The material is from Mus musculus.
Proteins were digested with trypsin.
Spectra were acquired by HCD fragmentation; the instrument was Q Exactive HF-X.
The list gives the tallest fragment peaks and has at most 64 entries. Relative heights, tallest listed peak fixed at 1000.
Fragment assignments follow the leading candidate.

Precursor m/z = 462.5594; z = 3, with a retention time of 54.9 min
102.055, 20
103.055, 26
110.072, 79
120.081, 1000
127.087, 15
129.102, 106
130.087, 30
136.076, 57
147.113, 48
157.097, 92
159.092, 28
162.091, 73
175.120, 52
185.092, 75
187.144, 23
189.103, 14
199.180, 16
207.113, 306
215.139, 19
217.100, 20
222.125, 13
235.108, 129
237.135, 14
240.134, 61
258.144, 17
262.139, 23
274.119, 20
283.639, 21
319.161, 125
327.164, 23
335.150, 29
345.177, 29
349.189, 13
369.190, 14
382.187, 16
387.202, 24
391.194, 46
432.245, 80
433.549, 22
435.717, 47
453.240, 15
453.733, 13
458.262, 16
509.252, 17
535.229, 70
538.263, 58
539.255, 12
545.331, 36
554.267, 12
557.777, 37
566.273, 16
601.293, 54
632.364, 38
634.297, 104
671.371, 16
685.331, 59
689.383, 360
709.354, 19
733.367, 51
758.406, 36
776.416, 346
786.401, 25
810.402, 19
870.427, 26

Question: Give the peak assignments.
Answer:
* 175.12 = y1+ +R
* 335.15 = y2+ +C[+57.0215]
* 535.23 = y4+ +AE
* 634.30 = y5+ +V
* 733.37 = y6+ +V
* 870.43 = y7+ +H
* 435.72 = y7++
* 509.25 = y8++ +F
* 557.78 = y9++ +P
* 601.29 = y10++ +S
* 433.55 = y11+++ +P
* 185.09 = b2+ +SP
* 157.10 = a2+
* 237.14 = int. HV
* 382.19 = int. PFH
* 566.27 = int. PSPFH
* 102.06 = immonium E
* 110.07 = immonium H
* 120.08 = immonium F

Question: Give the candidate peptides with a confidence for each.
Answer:
#1 SPSPFHVVAEC[+57.0215]R, 99%